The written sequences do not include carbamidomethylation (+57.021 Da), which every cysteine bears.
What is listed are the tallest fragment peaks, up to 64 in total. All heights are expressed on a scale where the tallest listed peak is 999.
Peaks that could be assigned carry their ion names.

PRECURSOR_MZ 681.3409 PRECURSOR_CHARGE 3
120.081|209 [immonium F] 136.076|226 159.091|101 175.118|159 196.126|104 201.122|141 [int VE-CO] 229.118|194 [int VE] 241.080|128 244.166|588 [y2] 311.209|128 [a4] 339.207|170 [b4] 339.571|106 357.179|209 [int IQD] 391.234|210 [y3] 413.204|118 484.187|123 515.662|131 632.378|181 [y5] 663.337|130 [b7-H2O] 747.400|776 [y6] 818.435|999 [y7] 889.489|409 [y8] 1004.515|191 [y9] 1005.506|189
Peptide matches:
#1 AGPIQDVVEEDAADLQFPK	0.90
Modifications: none
Monoisotopic mass: 2041.0004 Da
Explained intensity: 77%
Bonds covered: 8 of 18
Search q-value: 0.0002
Species: Spodoptera frugiperda
Order not shown by the fragments: A1-I4, Q5-E10, L15-Q16, P18-K19

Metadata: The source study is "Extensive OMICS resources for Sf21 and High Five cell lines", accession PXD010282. The study covers Spodoptera frugiperda and Trichoplusia ni. Sample details: strain: High Five; material: cells; extract: tryptic peptides, high pH reversed-phase prefractionated; method: MaxQuant Andromeda peak list, HCD FTMS. Protease: trypsin. Where isotope peaks gave a fragment's charge, it was converted to its singly charged m/z.